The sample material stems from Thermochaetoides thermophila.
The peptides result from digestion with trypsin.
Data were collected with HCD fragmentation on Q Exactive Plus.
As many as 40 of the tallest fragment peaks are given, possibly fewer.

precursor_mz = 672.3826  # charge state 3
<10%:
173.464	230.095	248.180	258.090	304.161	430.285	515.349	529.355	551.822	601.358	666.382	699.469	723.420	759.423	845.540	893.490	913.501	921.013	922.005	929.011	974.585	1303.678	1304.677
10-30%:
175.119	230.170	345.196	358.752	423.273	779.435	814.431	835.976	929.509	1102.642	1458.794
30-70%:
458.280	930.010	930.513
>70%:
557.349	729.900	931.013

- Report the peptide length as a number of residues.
  It has 14 residues.

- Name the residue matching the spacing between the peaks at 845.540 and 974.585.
  The gap comes to 129.045. The residue that fits is glutamate (E), residue mass 129.043.

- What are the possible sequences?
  {"[TMT6plex]-DLVPC[Carbamidomethyl]VGAEEALK[TMT6plex]R": "99%"}

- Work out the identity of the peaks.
  729.900 is y(11)^2, 557.349 is b(3), 458.280 is b(2), 345.196 is b(1), 230.170 is tag ion, 358.752 is y(4)^2, 423.273 is y(5)^2, 175.119 is y(1), 814.431 is b(5), 779.435 is y(12)^2, 1102.642 is y(8), 835.976 is y(13)^2, 1458.794 is y(11), 666.382 is precursor-H2O^3, 921.013 is b(13)^2, 529.355 is a(3), 430.285 is a(2), 258.090 is int PC[Carbamidomethyl], 551.822 is y(8)^2, 699.469 is y(4)-NH3, 913.501 is b(6), 515.349 is y(2)-NH3, 230.095 is int PC[Carbamidomethyl]-CO, 601.358 is y(9)^2, 974.585 is y(6), 845.540 is y(5)

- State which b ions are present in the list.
  b1, b2, b3, b5, b6 and b13.

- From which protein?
  RING-type E3 ubiquitin transferase (CTHT_0065750, G0SGB7, Chaetomium thermophilum), residues 900 to 913.